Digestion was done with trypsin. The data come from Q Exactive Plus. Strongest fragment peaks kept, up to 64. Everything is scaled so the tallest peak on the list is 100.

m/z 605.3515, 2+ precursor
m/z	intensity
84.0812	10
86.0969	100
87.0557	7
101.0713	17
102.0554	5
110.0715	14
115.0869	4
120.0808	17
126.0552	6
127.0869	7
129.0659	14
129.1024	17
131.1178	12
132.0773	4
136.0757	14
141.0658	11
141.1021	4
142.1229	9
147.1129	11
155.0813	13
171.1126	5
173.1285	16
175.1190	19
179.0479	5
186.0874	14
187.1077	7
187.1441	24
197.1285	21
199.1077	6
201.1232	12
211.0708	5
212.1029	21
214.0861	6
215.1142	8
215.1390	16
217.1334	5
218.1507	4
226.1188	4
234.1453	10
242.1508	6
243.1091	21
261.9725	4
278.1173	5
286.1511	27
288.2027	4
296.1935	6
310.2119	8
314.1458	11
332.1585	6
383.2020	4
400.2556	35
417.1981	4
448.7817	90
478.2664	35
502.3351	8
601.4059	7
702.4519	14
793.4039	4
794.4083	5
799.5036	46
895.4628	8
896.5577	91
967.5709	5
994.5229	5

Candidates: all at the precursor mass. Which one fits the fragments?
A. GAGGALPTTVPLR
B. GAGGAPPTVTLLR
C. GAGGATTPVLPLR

Chosen: B (GAGGAPPTVTLLR). b and y ions matched to peaks: 8 for A, 13 for B and 8 for C.

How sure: 0.99
Annotation:
175.1190 → y1
288.2027 → y2
502.3351 → y4
601.4059 → y5
702.4519 → y6
799.5036 → y7
400.2556 → y7++
896.5577 → y8
448.7817 → y8++
129.0659 → b2
186.0874 → b3
243.1091 → b4
314.1458 → b5
101.0713 → a2
215.1142 → a4
286.1511 → a5
171.1126 → int(PT-CO)
173.1285 → int(TV-CO)
187.1441 → int(TL-CO)
197.1285 → int(TL-H2O)
199.1077 → int(PT)
201.1232 → int(TV)
215.1390 → int(TL)
226.1188 → int(GAP)
86.0969 → imm. L/I